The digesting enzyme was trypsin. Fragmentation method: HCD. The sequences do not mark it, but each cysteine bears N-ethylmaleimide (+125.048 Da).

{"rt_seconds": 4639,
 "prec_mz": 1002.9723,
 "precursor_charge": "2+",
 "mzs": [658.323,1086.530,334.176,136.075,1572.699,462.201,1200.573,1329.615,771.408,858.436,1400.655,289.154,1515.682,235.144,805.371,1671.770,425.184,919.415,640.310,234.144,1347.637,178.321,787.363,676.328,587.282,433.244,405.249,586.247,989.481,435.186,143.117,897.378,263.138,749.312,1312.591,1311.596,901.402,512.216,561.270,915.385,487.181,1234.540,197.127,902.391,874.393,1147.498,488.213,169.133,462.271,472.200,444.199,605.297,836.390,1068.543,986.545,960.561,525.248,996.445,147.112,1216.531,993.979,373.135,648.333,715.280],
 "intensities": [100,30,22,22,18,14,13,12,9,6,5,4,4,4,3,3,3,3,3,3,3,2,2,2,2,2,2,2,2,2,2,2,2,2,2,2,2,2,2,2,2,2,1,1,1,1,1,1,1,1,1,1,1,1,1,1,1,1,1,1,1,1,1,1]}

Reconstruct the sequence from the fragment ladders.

Taking the precursor at m/z 1002.9723 with its charge of 2+, we get a neutral mass of 2003.930 Da.

y ions read from the C-terminal end; the starting point is water plus a proton (19.018):
y1 147.112: +128.094 = K
y2 234.144: +87.032 = S
y3 462.201: +228.057 = C(+125.05)
y4 561.270: +99.069 = V
y5 658.323: +97.053 = P
y6 771.408: +113.085 = L/I
y7 858.436: +87.028 = S
y8 989.481: +131.045 = M
y9 1086.530: +97.049 = P
y10 1200.573: +114.043 = N
y11 1329.615: +129.042 = E
y12 1400.655: +71.040 = A
y13 1515.682: +115.027 = D
y14 1572.699: +57.017 = G
y15 1671.770: +99.071 = V
Remainder from the last y ion to MH+: 333.17 = a gap (could be F + W, in either order)

b series | from N-terminus | start H+ (1.007):
b 334.176: +333.169 = a gap, left open
b 433.244: +99.068 = V
b 605.297: +172.053 = a gap (could be D + G, in either order)
b 676.328: +71.031 = A
b 805.371: +129.043 = E
b 919.415: +114.044 = N
b 1147.498: +228.083 = a gap (could be M + P, or N + N, in either order)
b 1234.540: +87.042 = S

Partial sequence: <333.169>VGDAENPMSLPVCSK. L = Leu or Ile.

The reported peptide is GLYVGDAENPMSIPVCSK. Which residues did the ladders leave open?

333.169 = GLY (calculated 333.169)
Peptide mass: 2003.933 Da (calculated).

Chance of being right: 99%
Labelled peaks: 136.075 Y immonium, 143.117 a2, 147.112 y1, 169.133 PV-28 internal, 197.127 PV internal, 234.144 y2, 235.144 YV-28 internal, 263.138 YV internal, 334.176 b3, 373.135 GDAE internal, 405.249 a4, 425.184 PVC internal, 433.244 b4, 435.186 YVGD internal, 462.201 y3, 512.216 PVCS internal, 561.270 y4, 587.282 b6-18, 605.297 b6, 640.310 y5-18, 648.333 a7, 658.323 y5, 676.328 b7, 771.408 y6, 787.363 b8-18, 805.371 b8, 836.390 y15^2, 858.436 y7, 901.402 b9-18, 902.391 b9-17, 919.415 b9, 989.481 y8, 1086.530 y9, 1147.498 b11, 1200.573 y10, 1216.531 b12-18, 1234.540 b12, 1311.596 y11-18, 1312.591 y11-17, 1329.615 y11, 1400.655 y12, 1515.682 y13, 1572.699 y14, 1671.770 y15